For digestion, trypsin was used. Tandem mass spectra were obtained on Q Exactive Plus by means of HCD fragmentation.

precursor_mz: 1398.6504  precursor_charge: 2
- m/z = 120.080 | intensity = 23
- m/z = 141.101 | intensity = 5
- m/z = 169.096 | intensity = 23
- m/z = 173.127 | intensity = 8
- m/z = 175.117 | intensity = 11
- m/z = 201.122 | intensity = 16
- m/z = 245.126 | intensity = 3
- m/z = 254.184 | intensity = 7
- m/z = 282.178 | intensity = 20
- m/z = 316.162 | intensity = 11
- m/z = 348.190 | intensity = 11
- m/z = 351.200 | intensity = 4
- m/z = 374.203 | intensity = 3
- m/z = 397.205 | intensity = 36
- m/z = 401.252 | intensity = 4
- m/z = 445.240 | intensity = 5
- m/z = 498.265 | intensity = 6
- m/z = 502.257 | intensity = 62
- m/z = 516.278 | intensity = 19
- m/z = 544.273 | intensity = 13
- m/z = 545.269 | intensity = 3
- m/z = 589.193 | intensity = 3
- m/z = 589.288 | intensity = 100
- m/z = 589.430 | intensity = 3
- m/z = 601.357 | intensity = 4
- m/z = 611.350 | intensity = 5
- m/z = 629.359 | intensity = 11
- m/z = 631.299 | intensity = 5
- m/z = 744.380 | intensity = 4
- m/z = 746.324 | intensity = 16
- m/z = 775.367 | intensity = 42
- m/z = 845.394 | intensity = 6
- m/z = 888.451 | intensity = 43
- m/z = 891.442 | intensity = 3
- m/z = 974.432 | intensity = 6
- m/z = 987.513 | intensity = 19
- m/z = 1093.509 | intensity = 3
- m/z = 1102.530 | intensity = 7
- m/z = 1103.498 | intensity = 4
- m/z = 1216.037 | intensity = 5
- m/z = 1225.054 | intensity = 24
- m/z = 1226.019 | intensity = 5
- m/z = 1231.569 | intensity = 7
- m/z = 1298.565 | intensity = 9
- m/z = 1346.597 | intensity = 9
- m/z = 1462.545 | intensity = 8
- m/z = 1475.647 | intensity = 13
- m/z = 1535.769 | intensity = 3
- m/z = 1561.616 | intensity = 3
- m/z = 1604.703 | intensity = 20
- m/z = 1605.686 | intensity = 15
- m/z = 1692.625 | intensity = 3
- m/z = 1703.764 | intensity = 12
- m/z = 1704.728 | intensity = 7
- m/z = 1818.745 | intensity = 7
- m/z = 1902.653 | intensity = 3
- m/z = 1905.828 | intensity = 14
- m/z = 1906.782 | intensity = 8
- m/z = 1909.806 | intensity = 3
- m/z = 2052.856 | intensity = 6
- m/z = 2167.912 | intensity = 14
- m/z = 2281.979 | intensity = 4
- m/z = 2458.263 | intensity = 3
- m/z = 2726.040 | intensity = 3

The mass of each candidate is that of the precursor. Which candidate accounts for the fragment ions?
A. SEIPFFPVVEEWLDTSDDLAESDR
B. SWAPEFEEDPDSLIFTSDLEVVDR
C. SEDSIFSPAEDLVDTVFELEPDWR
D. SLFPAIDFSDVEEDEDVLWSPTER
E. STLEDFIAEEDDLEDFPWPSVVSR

D, SLFPAIDFSDVEEDEDVLWSPTER. Matched ions (b and y): 1 for A, 1 for B, 1 for C, 21 for D and 1 for E.

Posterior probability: 0.99
Annotation: 175.12 is y1 | 502.26 is y4 | 589.29 is y5 | 775.37 is y6 | 888.45 is y7 | 987.51 is y8 | 1102.53 is y9 | 1231.57 is y10 | 1346.60 is y11 | 1475.65 is y12 | 1604.70 is y13 | 1703.76 is y14 | 1905.83 is y16 | 2052.86 is y17 | 2167.91 is y18 | 1225.05 is y21^2+ | 1298.57 is y22^2+ | 201.12 is b2 | 348.19 is b3 | 445.24 is b4 | 516.28 is b5 | 629.36 is b6 | 744.38 is b7 | 891.44 is b8 | 1093.51 is b10 | 1216.04 is y21-H2O^2+ | 498.27 is b5-H2O | 611.35 is b6-H2O | 173.13 is a2 | 141.10 is PA-CO internal | 169.10 is PA internal | 245.13 is FP internal | 282.18 is PAI internal | 316.16 is FPA internal | 397.21 is PAID internal | 544.27 is PAIDF internal | 631.30 is PAIDFS internal | 120.08 is imm. F